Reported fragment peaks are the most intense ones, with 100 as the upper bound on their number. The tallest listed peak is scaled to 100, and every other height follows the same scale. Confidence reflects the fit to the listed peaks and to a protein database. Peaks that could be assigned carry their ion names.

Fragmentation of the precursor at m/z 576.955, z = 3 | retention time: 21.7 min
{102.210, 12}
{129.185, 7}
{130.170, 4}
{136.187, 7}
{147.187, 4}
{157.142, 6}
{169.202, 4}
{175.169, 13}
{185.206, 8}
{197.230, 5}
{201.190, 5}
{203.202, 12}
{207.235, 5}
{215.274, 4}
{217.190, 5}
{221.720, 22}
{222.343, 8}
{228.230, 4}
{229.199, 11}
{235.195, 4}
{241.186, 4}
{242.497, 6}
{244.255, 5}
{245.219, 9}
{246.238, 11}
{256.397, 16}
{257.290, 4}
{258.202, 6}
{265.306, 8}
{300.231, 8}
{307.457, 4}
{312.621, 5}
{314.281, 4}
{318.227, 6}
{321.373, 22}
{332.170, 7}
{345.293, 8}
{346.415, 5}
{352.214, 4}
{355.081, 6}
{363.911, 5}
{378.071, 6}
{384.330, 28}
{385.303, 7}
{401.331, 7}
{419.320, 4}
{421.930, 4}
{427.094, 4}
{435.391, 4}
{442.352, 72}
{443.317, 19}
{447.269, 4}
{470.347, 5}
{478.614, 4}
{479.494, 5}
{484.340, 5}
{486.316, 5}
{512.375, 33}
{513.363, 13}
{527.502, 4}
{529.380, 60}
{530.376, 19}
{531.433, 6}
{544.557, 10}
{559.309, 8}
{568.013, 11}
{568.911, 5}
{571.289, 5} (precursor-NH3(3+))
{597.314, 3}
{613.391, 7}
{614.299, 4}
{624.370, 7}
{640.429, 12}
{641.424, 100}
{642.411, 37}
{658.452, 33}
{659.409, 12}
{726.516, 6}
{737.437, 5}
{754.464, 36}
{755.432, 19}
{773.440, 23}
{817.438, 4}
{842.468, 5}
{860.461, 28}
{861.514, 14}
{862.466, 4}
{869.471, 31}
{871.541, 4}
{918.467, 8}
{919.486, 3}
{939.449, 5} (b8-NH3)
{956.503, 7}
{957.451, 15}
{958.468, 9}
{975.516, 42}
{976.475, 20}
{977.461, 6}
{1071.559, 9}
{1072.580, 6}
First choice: RVQQEIDSDESPVAR
P(correct): 60%
Other candidates: nothing close

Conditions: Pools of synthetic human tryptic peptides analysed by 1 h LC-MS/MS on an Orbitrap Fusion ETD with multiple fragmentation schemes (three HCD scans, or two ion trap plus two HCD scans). Method used for fragmentation: HCD. No biological sample was used; the peptides were synthesised.